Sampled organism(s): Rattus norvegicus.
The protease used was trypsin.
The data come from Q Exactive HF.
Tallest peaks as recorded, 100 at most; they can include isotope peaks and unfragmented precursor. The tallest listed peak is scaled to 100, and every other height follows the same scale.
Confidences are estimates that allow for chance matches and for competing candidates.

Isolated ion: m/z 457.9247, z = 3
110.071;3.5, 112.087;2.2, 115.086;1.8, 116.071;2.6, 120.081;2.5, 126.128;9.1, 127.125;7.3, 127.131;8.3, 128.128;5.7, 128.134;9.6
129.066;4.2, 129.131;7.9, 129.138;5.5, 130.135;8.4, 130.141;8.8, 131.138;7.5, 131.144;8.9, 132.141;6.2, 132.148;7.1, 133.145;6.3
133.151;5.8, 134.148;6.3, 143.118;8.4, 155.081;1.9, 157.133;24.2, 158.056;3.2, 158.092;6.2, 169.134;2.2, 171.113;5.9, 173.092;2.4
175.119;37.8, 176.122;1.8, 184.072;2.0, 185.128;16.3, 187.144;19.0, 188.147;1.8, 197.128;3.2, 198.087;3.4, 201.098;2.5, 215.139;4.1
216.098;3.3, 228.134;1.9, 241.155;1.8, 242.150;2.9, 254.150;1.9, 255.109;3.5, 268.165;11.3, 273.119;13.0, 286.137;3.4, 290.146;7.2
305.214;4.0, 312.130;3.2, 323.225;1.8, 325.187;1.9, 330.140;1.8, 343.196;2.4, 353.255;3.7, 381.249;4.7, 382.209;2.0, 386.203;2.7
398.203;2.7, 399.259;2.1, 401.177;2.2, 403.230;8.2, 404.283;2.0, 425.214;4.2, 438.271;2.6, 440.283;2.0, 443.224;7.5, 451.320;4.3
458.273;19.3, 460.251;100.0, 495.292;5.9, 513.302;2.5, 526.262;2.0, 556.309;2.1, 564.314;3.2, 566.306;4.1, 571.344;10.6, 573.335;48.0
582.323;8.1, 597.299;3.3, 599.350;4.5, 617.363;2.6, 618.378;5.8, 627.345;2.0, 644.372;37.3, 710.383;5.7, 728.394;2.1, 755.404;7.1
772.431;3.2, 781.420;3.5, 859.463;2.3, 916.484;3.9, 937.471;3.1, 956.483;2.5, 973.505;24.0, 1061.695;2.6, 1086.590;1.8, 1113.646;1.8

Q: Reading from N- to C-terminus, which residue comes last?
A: R, that is, arginine.

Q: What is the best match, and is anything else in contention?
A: LATLGGSQALGLDR
Assignment confidence: secure, 99%
Could also be: none

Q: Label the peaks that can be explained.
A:
* 112.087 = imm R-NH3
* 126.128 = reporter
* 127.125 = reporter
* 127.131 = reporter
* 128.128 = reporter
* 128.134 = reporter
* 129.131 = reporter
* 129.138 = reporter
* 130.135 = reporter
* 130.141 = reporter
* 131.138 = reporter
* 131.144 = reporter
* 132.141 = reporter
* 132.148 = reporter
* 133.145 = reporter
* 133.151 = reporter
* 134.148 = reporter
* 143.118 = int LG-CO
* 155.081 = int AT-H2O
* 157.133 = a2
* 158.092 = y1-NH3
* 171.113 = int LG
* 173.092 = int AT
* 175.119 = y1
* 176.122 = y1 13C
* 185.128 = b2
* 187.144 = int TL-CO
* 188.147 = int TL-CO 13C
* 197.128 = int TL-H2O
* 198.087 = int SQ-H2O
* 215.139 = int TL
* 216.098 = int SQ
* 228.134 = int LGG
* 242.150 = int ALG
* 268.165 = b3-H2O
* 273.119 = y2-NH3
* 286.137 = int GLD
* 290.146 = y2
* 330.140 = int GGSQ
* 343.196 = int ATLG
* 381.249 = b4-H2O
* 386.203 = y3-NH3
* 399.259 = b4
* 403.230 = y3
* 438.271 = b5-H2O
* 443.224 = y4-NH3
* 460.251 = y4
* 495.292 = b6-H2O
* 513.302 = b6
* 556.309 = y5-NH3
* 573.335 = y5
* 582.323 = b7-H2O
* 627.345 = y6-NH3
* 644.372 = y6
* 710.383 = b8-H2O
* 728.394 = b8
* 755.404 = y7-NH3
* 772.431 = y7
* 781.420 = b9-H2O
* 859.463 = y8
* 916.484 = y9
* 956.483 = y10-NH3
* 973.505 = y10
* 1086.590 = y11

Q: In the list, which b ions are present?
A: b2, b4, b6 and b8.

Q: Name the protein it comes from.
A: Guanine deaminase (Gda, Q9WTT6), residues 371 to 384.

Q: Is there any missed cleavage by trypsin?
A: None present.

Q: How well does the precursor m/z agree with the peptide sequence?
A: Using the theoretical m/z of 457.9245, one obtains an error of +0.4 ppm.